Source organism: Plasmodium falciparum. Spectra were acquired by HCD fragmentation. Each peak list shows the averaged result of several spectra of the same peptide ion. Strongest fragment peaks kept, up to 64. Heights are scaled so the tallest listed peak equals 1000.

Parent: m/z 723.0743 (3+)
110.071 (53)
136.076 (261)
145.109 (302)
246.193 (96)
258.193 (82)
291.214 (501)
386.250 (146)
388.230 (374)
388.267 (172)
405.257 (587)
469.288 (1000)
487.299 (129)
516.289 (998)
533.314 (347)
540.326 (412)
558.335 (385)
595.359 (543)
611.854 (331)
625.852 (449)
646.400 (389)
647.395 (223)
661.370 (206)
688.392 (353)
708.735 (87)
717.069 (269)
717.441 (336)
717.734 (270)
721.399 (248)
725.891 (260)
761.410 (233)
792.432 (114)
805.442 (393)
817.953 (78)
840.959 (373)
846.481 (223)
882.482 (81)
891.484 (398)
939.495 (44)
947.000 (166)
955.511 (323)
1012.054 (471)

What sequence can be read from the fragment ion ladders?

In neutral form, the 3+ precursor at m/z 723.0743 has a mass of 2166.201 Da.

Start at 19.018 (water plus a proton) and follow the y series from the C-terminus:
y1 291.214: +272.196 = K(+144.10)
y2 405.257: +114.043 = N
y3 533.314: +128.057 = Q
y4 646.400: +113.086 = L/I
y5 717.441: +71.041 = A
y6 846.481: +129.040 = E
Gap from the last y ion to MH+: 1320.73 = an unassigned stretch

With a proton (1.007) as the starting point, the b ladder from the N-terminus reads:
b1 258.193: +257.186 = L/I with the terminal +144.10
b2 386.250: +128.057 = Q
b3 487.299: +101.049 = T
b4 558.335: +71.036 = A
b5 721.399: +163.064 = Y
b6 792.432: +71.033 = A

Given the precursor mass, the b ion at 792.432 and the y ion at 846.481 break bonds that are 529.30 apart: an unassigned stretch

The steps fix (+144.10)-LQTAYA[gap 529.30]EALQNK(+144.10), where a mass stands for residues that they leave open. Read L as L or I.

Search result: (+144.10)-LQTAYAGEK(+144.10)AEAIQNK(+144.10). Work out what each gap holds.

529.30 = GEK(+144.10)A (calculated 529.298)
The peptide's calculated mass is 2166.201 Da.

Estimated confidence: very high
Peak assignments:
m/z 136.076: imm(Y)
m/z 145.109: whole tag
m/z 258.193: b1
m/z 291.214: y1
m/z 386.250: b2
m/z 388.230: y2-NH3
m/z 405.257: y2
m/z 469.288: b3-H2O
m/z 487.299: b3
m/z 516.289: y3-NH3
m/z 533.314: y3
m/z 540.326: b4-H2O
m/z 558.335: b4
m/z 595.359: y8 2+
m/z 625.852: b9 2+
m/z 646.400: y4
m/z 647.395: y4 13C
m/z 661.370: b10 2+
m/z 688.392: y10 2+
m/z 717.069: parent-H2O 3+
m/z 717.441: y5
m/z 721.399: b5
m/z 725.891: b11 2+
m/z 761.410: b12 2+
m/z 792.432: b6
m/z 805.442: y12 2+
m/z 817.953: b13 2+
m/z 840.959: y13 2+
m/z 846.481: y6
m/z 882.482: y14-H2O 2+
m/z 891.484: y14 2+
m/z 947.000: y15-NH3 2+
m/z 955.511: y15 2+